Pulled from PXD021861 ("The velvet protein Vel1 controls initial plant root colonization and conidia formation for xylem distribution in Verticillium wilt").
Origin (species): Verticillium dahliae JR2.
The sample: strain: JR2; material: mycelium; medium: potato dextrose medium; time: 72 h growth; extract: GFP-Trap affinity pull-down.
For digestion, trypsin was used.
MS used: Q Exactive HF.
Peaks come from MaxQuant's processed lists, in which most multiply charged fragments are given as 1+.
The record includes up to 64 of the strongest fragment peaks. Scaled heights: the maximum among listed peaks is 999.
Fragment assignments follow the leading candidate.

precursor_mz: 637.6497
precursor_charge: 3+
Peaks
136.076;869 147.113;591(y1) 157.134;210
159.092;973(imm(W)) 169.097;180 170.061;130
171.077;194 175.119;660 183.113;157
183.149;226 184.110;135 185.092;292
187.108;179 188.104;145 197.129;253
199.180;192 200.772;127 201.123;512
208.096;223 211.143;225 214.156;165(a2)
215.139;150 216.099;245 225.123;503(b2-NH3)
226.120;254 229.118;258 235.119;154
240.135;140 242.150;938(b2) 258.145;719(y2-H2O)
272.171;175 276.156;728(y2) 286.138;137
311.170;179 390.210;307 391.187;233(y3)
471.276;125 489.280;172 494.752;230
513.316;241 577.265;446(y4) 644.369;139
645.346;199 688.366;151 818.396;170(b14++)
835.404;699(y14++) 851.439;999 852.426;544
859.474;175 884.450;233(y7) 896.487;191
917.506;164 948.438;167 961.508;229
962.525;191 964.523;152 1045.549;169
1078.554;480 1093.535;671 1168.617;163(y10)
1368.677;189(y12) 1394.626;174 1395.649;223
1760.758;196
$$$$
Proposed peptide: LQWDAEGARPPIWDEK
Confidence: 99%
PTMs: none; Monoisotopic mass: 1909.9323 Da; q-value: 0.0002; Measured neutral mass: 1909.927 Da